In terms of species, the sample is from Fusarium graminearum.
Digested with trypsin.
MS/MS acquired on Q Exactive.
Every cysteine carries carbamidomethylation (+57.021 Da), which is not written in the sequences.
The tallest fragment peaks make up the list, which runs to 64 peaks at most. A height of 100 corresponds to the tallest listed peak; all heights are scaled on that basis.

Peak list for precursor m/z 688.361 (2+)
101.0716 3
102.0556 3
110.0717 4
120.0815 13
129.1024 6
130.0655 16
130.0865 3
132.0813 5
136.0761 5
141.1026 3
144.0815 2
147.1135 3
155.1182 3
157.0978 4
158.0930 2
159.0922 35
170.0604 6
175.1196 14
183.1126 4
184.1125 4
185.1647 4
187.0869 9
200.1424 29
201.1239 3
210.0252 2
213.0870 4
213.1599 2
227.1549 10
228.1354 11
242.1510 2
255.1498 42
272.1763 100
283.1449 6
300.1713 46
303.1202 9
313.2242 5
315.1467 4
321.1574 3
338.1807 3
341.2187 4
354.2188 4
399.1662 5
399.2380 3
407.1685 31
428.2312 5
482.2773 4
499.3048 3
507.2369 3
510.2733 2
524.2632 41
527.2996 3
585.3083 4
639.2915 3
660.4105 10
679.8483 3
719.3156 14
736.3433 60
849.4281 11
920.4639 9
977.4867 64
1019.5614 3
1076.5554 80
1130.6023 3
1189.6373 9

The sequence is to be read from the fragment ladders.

The 2+ precursor at m/z 688.361 corresponds to a neutral mass of 1374.707 Da.

Reading the y ions from the C-terminus, with water plus a proton (19.018) as the start:
y1 175.1196: +156.1018 = R
y2 338.1807: +163.0611 = Y
y3 524.2632: +186.0825 = W
y4 639.2915: +115.0283 = D
y5 736.3433: +97.0518 = P
y6 849.4281: +113.0848 = L/I
y7 920.4639: +71.0358 = A
y8 977.4867: +57.0228 = G
y9 1076.5554: +99.0687 = V
y10 1189.6373: +113.0819 = L/I
How far from the last y ion to MH+? 186.08 = W

b series, read from the N-terminus, starting from a proton (1.007):
b2 300.1713: +299.1640 = possibly L/I + W (order not shown)
b3 399.2380: +99.0667 = V
b(n) 527.2996: +128.0616 = possibly Q, or A + G (order not shown)

The spectrum matches WLVGAIPDWYR, whose calculated mass is 1374.708 Da. Telling L from I takes more than these masses.

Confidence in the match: 0.99
Explained peaks: a2 at 272.1763; y9 at 1076.5554; y8 at 977.4867; y5 at 736.3433; b2 at 300.1713; y3 at 524.2632; immonium W at 159.0922; y5-NH3 at 719.3156; y1 at 175.1196; y6 at 849.4281; VGA internal at 228.1354; y7 at 920.4639; y10 at 1189.6373; VG-CO internal at 129.1024; PDW internal at 399.1662; immonium Y at 136.0761; VG internal at 157.0978; LVGA internal at 341.2187; LV-CO internal at 185.1647; PD internal at 213.0870; a5 at 499.3048; y4 at 639.2915; prec-NH3^2+ at 679.8483; y2-NH3 at 321.1574; b3 at 399.2380; b5 at 527.2996; y3-NH3 at 507.2369; y2 at 338.1807; y1-NH3 at 158.0930; GAI internal at 242.1510; LV internal at 213.1599